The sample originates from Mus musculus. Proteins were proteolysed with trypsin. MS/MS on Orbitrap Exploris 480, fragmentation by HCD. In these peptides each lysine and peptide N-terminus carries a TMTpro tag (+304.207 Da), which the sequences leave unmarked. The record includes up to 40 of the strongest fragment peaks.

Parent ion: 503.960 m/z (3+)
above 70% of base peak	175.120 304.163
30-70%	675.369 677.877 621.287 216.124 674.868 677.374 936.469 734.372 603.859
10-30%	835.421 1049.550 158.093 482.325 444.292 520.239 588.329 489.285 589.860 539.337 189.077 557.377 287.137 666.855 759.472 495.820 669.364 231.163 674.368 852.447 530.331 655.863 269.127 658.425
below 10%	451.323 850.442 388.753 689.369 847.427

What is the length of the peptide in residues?
Its length is 10 residues.

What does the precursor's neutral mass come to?
Evaluating 3 × (m/z − 1.00728) gives 1508.858 Da.

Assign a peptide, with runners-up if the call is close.
- RITTLTSEER [very strong, 99%]

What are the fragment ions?
- y1-NH3, 158.093
- y1, 175.120
- b1²⁺, 231.163
- y2-NH3, 287.137
- y2, 304.163
- b4²⁺, 388.753
- b6²⁺, 495.820
- y4, 520.239
- b7-H2O²⁺, 530.331
- b7²⁺, 539.337
- b2-NH3, 557.377
- b8²⁺, 603.859
- y5, 621.287
- b3-NH3, 658.425
- y6, 734.372
- b4-NH3, 759.472
- y7, 835.421
- y8, 936.469
- y9, 1049.550

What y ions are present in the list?
y1, y2, y4, y5, y6, y7, y8 and y9.